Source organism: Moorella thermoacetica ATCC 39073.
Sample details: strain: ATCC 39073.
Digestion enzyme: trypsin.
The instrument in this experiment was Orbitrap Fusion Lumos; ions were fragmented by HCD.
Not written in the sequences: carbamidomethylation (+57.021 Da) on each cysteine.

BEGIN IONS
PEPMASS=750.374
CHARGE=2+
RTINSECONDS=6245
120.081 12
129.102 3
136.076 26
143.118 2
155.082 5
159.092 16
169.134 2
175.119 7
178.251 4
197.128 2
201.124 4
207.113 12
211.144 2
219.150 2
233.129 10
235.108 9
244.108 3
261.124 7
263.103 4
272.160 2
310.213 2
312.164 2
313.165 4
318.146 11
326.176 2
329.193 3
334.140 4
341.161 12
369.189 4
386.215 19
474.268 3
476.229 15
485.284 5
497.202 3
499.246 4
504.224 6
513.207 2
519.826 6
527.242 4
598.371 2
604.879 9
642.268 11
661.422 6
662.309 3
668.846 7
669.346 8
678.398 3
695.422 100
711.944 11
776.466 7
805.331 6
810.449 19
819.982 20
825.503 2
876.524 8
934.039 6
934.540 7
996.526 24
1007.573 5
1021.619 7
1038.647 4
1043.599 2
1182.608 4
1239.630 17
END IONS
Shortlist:
1) YPGWWDPLVGPGR (prob. 0.99)
PTMs: none; Elemental formula: C73H98N18O17; Monoisotopic mass: 1498.7357 Da; Bonds covered: 11 of 12; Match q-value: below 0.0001; Measured neutral mass: 1498.733 Da; Order taken from the database: P11-G12
Fragment annotation: immonium Y at 136.076; int. PG at 155.082; immonium W at 159.092; y1 at 175.119; int. PL at 211.144; a2 at 233.129; int. GW at 244.108; b2 at 261.124; int. PLV at 310.213; y3-NH3 at 312.164; b3 at 318.146; y3 at 329.193; int. PGW at 341.161; y4-NH3 at 369.189; y4 at 386.215; a4 at 476.229; y5 at 485.284; b4 at 504.224; int. PGWW at 527.242; y6 at 598.371; int. PGWWD at 642.268; y12²⁺ at 668.846; y12²⁺+i at 669.346; y7-NH3 at 678.398; y7 at 695.422; b6 at 805.331; y8 at 810.449; y9 at 996.526; y10 at 1182.608; y11 at 1239.630